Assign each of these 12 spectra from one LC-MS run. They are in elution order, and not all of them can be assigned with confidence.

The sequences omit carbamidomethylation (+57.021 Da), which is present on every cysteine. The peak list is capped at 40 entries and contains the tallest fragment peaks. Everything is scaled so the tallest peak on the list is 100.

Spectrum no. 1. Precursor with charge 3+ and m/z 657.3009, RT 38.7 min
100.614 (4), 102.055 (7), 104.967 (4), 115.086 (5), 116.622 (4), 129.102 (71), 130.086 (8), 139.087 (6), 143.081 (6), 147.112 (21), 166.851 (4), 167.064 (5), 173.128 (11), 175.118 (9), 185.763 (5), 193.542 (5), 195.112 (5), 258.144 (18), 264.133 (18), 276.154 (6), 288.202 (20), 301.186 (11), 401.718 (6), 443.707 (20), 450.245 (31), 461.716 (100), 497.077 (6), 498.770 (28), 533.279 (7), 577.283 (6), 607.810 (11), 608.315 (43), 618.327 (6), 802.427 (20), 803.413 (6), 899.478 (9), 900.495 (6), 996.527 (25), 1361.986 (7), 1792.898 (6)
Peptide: LSM(+15.99)EDSKS(+79.97)PPPKATEEK
Conf.: fairly confident
Not ruled out: none
Modifications: oxidation on M3 and phosphorylation on S8
Precursor error: +2.9 ppm
Backbone bonds with an ion: 6 of 16
Taxon: Homo sapiens
Fragment assignments: y1 at 147.112, y2 at 276.154, y5 at 577.283, y7 at 802.427, y7^2 at 401.718, y8 at 899.478, y8^2 at 450.245, y9 at 996.527, y9^2 at 498.770, y1-H2O at 129.102, y1-NH3 at 130.086, y2-H2O at 258.144, y10-H3PO4^2 at 533.279, a2 at 173.128, internal KAT at 301.186, Imm-E at 102.055

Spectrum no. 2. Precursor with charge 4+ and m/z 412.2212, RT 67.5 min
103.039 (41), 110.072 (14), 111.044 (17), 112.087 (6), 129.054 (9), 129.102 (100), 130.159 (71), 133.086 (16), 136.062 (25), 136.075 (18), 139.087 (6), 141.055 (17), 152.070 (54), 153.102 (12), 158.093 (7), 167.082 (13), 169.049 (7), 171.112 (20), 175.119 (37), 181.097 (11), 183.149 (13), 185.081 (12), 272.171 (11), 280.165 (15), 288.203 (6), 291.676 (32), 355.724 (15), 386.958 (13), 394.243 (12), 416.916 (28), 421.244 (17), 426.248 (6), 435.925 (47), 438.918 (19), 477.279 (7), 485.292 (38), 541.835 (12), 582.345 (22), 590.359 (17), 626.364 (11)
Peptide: T(+79.97)PTSPLKMKPGRPR
Conf.: fairly confident
Not ruled out: TPTS(+79.97)PLKMKPGRPR (doubtful)
These differ only in where the modification sits.
Modifications: phosphorylation on T1
Precursor error: +1.3 ppm
Backbone bonds with an ion: 8 of 13
Taxon: Homo sapiens
Fragment assignments (best match): y1 at 175.119, y2 at 272.171, y4 at 485.292, y5 at 582.345, y5^2 at 291.676, y6^2 at 355.724, y7^2 at 421.244, y9^2 at 541.835, y10^2 at 590.359, y1-NH3 at 158.093, b2-H3PO4 at 181.097, Imm-R-NH3 at 112.087

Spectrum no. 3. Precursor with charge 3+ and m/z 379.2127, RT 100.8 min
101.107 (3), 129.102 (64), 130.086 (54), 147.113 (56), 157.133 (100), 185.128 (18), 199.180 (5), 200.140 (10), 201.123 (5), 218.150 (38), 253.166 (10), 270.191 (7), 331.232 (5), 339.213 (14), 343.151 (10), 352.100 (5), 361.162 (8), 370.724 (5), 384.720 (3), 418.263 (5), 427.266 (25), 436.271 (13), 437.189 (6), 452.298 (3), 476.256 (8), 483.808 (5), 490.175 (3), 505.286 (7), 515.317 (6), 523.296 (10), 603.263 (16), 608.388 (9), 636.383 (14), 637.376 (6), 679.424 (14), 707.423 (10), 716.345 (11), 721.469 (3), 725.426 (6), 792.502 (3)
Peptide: ALIRS(+79.97)PSLAK
Conf.: confident
Not ruled out: none
Modifications: phosphorylation on S5
Precursor error: +0.1 ppm
Backbone bonds with an ion: 6 of 9
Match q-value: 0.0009
Taxon: Homo sapiens
Fragment assignments: y1 at 147.113, y2 at 218.150, y3 at 331.232, y4 at 418.263, y5 at 515.317, y8^2 at 476.256, b2 at 185.128, y1-H2O at 129.102, y1-NH3 at 130.086, y2-H2O at 200.140, y2-NH3 at 201.123, y7-H3PO4^2 at 370.724, y8-H3PO4^2 at 427.266, y9-H3PO4^2 at 483.808, b7-H3PO4 at 707.423, a2 at 157.133, internal IR at 270.191, internal IRS(+79.97) at 437.189, Imm-K at 101.107

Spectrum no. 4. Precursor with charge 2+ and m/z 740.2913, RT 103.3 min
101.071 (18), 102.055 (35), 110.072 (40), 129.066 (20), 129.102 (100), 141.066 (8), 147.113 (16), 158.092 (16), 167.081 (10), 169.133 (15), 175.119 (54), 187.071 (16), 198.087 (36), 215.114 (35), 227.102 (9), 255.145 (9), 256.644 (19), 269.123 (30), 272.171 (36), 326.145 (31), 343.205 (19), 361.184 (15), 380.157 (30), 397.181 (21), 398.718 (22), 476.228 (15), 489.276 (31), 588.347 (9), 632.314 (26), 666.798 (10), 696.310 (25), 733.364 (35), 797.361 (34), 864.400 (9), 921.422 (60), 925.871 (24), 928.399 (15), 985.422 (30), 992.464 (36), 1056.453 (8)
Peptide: GAS(+79.97)QAGMTGYGM(+15.99)PR
Conf.: confident
Not ruled out: none
Modifications: phosphorylation on S3 and oxidation on M12
Precursor error: -0.2 ppm
Backbone bonds with an ion: 9 of 13
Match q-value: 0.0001
Fragment assignments: y1 at 175.119, y2 at 272.171, y4 at 476.228, y6 at 696.310, y7 at 797.361, y8 at 928.399, y9 at 985.422, y10 at 1056.453, b2 at 129.066, y1-NH3 at 158.092, y2-NH3 at 255.145, y6-CH4SO at 632.314, y7-CH4SO at 733.364, y8-CH4SO at 864.400, y9-CH4SO at 921.422, y10-CH4SO at 992.464, b3-H3PO4 at 198.087, b4-H3PO4 at 326.145, b5-H3PO4 at 397.181, a2 at 101.071

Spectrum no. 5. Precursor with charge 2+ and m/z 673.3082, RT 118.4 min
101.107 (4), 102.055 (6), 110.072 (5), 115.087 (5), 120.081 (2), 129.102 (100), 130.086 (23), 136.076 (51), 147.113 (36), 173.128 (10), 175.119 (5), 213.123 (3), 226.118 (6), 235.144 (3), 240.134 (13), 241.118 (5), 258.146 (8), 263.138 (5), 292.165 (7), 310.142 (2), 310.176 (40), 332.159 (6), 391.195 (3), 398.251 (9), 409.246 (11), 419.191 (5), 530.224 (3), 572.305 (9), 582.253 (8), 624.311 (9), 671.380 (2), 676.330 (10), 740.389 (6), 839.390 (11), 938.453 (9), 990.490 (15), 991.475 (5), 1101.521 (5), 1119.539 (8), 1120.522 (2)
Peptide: KESYS(+79.97)VYVYK
Conf.: leaning
Not ruled out: KES(+79.97)YSVYVYK (doubtful)
These differ only in where the modification sits.
Fragment assignments (best match): y1 at 147.113, y2 at 310.176, y3 at 409.246, y4 at 572.305, y5 at 671.380, b2 at 258.146, y1-H2O at 129.102, y1-NH3 at 130.086, y2-H2O at 292.165, y6-H3PO4 at 740.389, y8-H3PO4 at 990.490, y9-H3PO4 at 1119.539, b2-H2O at 240.134, b2-NH3 at 241.118, b6-H3PO4 at 676.330, b7-H3PO4 at 839.390, b8-H3PO4 at 938.453, b9-H3PO4 at 1101.521, a1 at 101.107, parent-H3PO4^2 at 624.311, internal VY-CO at 235.144, internal VY at 263.138, Imm-E at 102.055, Imm-Y at 136.076

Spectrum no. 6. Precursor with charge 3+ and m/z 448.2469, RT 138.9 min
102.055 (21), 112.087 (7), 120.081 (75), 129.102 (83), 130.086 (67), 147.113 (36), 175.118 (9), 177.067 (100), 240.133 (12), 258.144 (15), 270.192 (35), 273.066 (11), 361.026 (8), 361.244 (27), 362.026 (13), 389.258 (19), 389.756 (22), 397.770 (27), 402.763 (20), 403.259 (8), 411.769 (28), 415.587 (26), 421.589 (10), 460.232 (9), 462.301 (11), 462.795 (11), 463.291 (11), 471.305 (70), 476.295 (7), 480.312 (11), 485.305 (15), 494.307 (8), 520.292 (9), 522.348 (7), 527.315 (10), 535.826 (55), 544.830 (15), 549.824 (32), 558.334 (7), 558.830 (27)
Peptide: RILRLS(+79.97)TFEK
Conf.: fairly confident
Not ruled out: RILRLST(+79.97)FEK (doubtful)
These differ only in where the modification sits.
Modifications: phosphorylation on S6
Precursor error: +1.4 ppm
Backbone bonds with an ion: 2 of 9
Taxon: Homo sapiens
Fragment assignments (best match): y1 at 147.113, b2 at 270.192, y1-H2O at 129.102, y1-NH3 at 130.086, y2-H2O at 258.144, y9-H3PO4^2 at 544.830, b4-NH3 at 522.348, b6-H3PO4^2 at 361.244, b7-H3PO4^2 at 411.769, b8-H3PO4^2 at 485.305, b9-H3PO4^2 at 549.824, parent-H3PO4^3 at 415.587, Imm-E at 102.055, Imm-R-NH3 at 112.087, Imm-F at 120.081

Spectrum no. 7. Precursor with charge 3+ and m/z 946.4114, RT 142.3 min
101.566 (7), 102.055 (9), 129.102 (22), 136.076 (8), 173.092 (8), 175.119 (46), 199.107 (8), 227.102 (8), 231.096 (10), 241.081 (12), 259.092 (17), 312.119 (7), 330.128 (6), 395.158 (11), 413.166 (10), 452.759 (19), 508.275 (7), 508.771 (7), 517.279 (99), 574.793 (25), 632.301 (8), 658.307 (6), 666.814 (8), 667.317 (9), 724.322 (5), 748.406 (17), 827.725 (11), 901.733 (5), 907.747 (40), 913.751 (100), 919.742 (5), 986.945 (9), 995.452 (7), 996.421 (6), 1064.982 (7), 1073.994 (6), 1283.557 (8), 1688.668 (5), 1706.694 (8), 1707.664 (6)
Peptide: EEATYGVWAERDS(+79.97)DDERPSFGGKR
Conf.: fairly confident
Not ruled out: none
Modifications: phosphorylation on S13
Precursor error: +1.2 ppm
Backbone bonds with an ion: 8 of 23
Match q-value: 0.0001
Taxon: Homo sapiens
Fragment assignments: y1 at 175.119, y7 at 748.406, y8^2 at 452.759, y9^2 at 517.279, y10^2 at 574.793, y11^2 at 632.301, b2 at 259.092, b3 at 330.128, y9-H2O^2 at 508.275, y9-NH3^2 at 508.771, y12-H3PO4^2 at 666.814, y17-H3PO4^2 at 995.452, b2-H2O at 241.081, b3-H2O at 312.119, b4-H2O at 413.166, b15-H3PO4 at 1706.694, b17-H3PO4^2 at 996.421, a1 at 102.055, a2 at 231.096, parent-H3PO4^3 at 913.751, internal AT at 173.092, Imm-Y at 136.076, y12-H3PO4^2 M+1 at 667.317

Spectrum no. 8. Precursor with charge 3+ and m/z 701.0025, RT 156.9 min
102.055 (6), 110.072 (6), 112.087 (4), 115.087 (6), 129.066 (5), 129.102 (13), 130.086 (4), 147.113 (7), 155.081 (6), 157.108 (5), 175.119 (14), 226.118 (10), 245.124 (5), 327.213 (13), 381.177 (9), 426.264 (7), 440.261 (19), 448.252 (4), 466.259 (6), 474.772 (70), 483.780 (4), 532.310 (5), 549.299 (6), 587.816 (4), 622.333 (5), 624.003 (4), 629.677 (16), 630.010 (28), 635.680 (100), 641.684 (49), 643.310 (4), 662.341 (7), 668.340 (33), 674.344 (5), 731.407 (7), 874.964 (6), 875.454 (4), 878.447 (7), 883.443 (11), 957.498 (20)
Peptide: RLGGLRPES(+79.97)PES(+79.97)LTSVSR
Conf.: fairly confident
Not ruled out: RLGGLRPES(+79.97)PESLT(+79.97)SVSR (doubtful)
These differ only in where the modification sits.
Modifications: phosphorylation on S9 and phosphorylation on S12
Precursor error: +4.3 ppm
Backbone bonds with an ion: 5 of 17
Taxon: Homo sapiens
Fragment assignments (best match): y1 at 175.119, y4 at 448.252, y5 at 549.299, b3 at 327.213, b8^2 at 440.261, y1-H2O at 157.108, y2-NH3 at 245.124, y7-H3PO4 at 731.407, y9-H3PO4 at 957.498, b9-H3PO4^2 at 474.772, b11-H3PO4^2 at 587.816, parent-H3PO4^3 at 668.340, Imm-E at 102.055, Imm-R-NH3 at 112.087

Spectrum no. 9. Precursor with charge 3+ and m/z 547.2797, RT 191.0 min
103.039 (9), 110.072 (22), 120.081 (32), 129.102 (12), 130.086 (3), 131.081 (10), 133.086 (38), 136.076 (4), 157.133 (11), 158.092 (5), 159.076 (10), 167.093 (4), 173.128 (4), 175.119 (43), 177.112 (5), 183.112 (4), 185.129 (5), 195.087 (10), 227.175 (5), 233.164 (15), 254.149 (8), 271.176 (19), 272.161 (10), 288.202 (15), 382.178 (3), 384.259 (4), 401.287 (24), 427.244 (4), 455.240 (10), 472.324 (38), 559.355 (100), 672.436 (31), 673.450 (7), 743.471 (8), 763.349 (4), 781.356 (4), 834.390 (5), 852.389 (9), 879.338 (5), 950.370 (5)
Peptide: LFGHSS(+79.97)TSALSAILR
Conf.: tentative
Not ruled out: LFGHS(+79.97)STSALSAILR (doubtful); LFGHSST(+79.97)SALSAILR (doubtful); LFGHSSTS(+79.97)ALSAILR (doubtful)
These differ only in where the modification sits.
Taxon: Homo sapiens
Fragment assignments (best match): y1 at 175.119, y2 at 288.202, y3 at 401.287, y4 at 472.324, y5 at 559.355, y6 at 672.436, y7 at 743.471, b4 at 455.240, y1-NH3 at 158.092, y2-NH3 at 271.176, y3-NH3 at 384.259, b8-H2O at 879.338, b9-H2O at 950.370, a2 at 233.164, a4 at 427.244, internal SA-CO at 131.081, internal AL-CO at 157.133, internal SA at 159.076, internal GH-CO at 167.093, internal AL at 185.129, internal GH at 195.087, internal IL at 227.175, internal SAL-H2O at 254.149, internal SAL at 272.161, Imm-H at 110.072, Imm-F at 120.081

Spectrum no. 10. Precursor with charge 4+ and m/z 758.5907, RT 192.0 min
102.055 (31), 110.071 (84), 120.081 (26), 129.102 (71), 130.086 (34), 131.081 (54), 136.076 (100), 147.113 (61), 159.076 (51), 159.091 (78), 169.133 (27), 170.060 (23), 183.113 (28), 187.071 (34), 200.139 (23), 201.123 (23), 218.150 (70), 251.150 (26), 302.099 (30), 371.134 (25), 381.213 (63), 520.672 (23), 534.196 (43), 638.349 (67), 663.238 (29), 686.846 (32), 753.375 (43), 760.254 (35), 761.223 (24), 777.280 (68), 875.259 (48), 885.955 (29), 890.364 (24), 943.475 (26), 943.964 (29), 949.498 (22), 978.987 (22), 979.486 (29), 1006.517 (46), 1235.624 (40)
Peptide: WDS(+79.97)YENLSADGEVLHTQGPVDGSLYAK
Conf.: confident
Not ruled out: none
Modifications: phosphorylation on S3
Precursor error: +1.7 ppm
Backbone bonds with an ion: 14 of 26
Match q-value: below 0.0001
Taxon: Homo sapiens
Fragment assignments: y1 at 147.113, y2 at 218.150, y3 at 381.213, y6 at 638.349, y7 at 753.375, y9 at 949.498, y10 at 1006.517, y12 at 1235.624, y13^2 at 686.846, y17^2 at 885.955, y18^2 at 943.475, y19^2 at 978.987, b5 at 761.223, b6 at 875.259, y1-H2O at 129.102, y1-NH3 at 130.086, y2-H2O at 200.139, y2-NH3 at 201.123, b3-H3PO4 at 371.134, b4-H3PO4 at 534.196, b5-H3PO4 at 663.238, b6-H3PO4 at 777.280, b7-H3PO4 at 890.364, internal SA-CO at 131.081, internal SA at 159.076, internal AD at 187.071, internal LH at 251.150, internal DGE at 302.099, Imm-E at 102.055, Imm-H at 110.071, Imm-Y at 136.076, Imm-W at 159.091, y19^2 M+1 at 979.486

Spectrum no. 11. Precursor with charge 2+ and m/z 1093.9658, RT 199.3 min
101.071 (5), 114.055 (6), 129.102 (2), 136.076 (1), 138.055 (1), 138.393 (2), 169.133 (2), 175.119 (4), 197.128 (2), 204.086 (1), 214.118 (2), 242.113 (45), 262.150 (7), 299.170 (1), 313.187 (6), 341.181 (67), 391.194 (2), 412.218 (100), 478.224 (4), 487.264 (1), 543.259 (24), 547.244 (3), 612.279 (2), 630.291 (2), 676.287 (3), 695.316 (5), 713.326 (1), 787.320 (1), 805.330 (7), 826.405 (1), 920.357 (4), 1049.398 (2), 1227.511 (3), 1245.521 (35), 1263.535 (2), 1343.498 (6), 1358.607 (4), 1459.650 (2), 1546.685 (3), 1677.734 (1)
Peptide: (+42.01)-AQVAMSTLPVEDEES(+79.97)SESR
Conf.: fairly confident
Not ruled out: none
Modifications: acetylation on the N-terminus and phosphorylation on S15
Precursor error: +3.8 ppm
Backbone bonds with an ion: 11 of 18
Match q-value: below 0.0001
Taxon: Homo sapiens
Fragment assignments: y1 at 175.119, y2 at 262.150, y3 at 391.194, y4 at 478.224, y11 at 1343.498, b1 at 114.055, b2 at 242.113, b3 at 341.181, b4 at 412.218, b5 at 543.259, b6 at 630.291, y5-H3PO4 at 547.244, y6-H3PO4 at 676.287, y7-H3PO4 at 805.330, y8-H3PO4 at 920.357, y9-H3PO4 at 1049.398, y11-H3PO4 at 1245.521, y12-H3PO4 at 1358.607, y13-H3PO4 at 1459.650, y14-H3PO4 at 1546.685, y15-H3PO4 at 1677.734, b6-H2O at 612.279, b7-H2O at 713.326, b8-H2O at 826.405, a2 at 214.118, a3 at 313.187, internal PV-CO at 169.133, internal PV at 197.128, internal QVA at 299.170, Imm-Q at 101.071

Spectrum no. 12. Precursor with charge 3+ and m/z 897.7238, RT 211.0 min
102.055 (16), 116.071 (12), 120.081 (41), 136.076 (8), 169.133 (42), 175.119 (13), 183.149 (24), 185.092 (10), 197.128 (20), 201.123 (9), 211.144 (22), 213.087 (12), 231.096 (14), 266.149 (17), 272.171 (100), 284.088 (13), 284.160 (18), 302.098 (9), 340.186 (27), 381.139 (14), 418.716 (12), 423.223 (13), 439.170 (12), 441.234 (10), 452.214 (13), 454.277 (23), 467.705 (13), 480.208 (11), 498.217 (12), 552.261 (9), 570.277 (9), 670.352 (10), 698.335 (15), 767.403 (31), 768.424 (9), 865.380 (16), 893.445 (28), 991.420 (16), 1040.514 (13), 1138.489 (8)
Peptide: EGDPVSLSTPLETEFGS(+79.97)PSELS(+79.97)PR
Conf.: confident
Not ruled out: none
Modifications: phosphorylation on S17 and phosphorylation on S22
Precursor error: +3.5 ppm
Backbone bonds with an ion: 7 of 23
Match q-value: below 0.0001
Taxon: Homo sapiens
Fragment assignments: y1 at 175.119, y2 at 272.171, y3 at 439.170, y7 at 865.380, b3 at 302.098, b5 at 498.217, b7 at 698.335, y4-H3PO4 at 454.277, y6-H3PO4 at 670.352, y7-H3PO4 at 767.403, y8-H3PO4^2 at 467.705, y9-H3PO4 at 991.420, y10-H3PO4 at 1138.489, b3-H2O at 284.088, b4-H2O at 381.139, b5-H2O at 480.208, a1 at 102.055, internal PV-CO at 169.133, internal PL-CO at 183.149, internal PS at 185.092, internal PV at 197.128, internal SL at 201.123, internal PL at 211.144, internal DP at 213.087, internal ET at 231.096, internal PVS-H2O at 266.149, internal PVS at 284.160, internal PLE at 340.186, internal TPLE at 441.234, internal PLETE at 570.277, Imm-F at 120.081

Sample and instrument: In terms of species, the sample is from Homo sapiens. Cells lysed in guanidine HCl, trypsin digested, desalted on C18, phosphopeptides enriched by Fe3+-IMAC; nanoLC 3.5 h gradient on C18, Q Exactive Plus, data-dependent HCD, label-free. Sample conditions: health: multiple myeloma; strain: AMO-1; extract: phosphopeptide enrichment (Fe3+-IMAC). The peptides result from digestion with trypsin. Spectra were recorded on Q Exactive Plus using HCD fragmentation.